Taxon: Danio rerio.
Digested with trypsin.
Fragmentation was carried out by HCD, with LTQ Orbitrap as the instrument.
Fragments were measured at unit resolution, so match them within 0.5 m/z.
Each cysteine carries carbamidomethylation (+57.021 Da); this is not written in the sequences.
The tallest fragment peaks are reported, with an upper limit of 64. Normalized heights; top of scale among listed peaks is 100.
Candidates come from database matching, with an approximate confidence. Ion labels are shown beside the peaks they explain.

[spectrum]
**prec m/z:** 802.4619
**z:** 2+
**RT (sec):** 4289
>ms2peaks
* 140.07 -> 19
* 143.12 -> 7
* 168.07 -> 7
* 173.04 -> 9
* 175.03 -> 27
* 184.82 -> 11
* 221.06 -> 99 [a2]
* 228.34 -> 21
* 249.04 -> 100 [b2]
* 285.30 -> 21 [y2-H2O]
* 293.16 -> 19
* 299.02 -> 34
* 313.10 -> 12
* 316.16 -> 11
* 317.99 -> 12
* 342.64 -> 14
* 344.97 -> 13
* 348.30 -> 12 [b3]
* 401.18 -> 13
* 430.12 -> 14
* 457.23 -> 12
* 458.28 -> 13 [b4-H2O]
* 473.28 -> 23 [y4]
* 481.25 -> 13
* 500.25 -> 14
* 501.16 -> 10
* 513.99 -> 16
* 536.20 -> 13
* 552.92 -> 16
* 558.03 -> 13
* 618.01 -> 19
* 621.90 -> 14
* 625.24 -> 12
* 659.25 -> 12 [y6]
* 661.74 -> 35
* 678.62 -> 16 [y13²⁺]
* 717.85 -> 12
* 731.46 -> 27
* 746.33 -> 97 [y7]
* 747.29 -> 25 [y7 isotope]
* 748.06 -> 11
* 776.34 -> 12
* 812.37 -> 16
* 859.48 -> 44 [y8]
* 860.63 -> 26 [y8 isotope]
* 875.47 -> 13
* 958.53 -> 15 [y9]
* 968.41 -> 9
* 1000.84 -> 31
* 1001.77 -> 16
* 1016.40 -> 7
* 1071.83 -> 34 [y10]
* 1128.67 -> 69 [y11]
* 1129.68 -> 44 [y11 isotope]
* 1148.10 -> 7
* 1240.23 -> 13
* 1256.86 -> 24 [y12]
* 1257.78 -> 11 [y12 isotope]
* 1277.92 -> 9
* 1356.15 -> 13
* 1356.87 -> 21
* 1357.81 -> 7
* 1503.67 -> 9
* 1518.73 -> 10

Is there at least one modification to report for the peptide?
No reportable modification.

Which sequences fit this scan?
TFVQGLVISGEAVRK
Match confidence: almost certain

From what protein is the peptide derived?
Glypican-1 (gpc1b, A0A8M1PID2), residues 233 to 247.

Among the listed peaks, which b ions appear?
b2 and b3.

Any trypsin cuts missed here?
Cleavage did not occur after R14; the total is 1.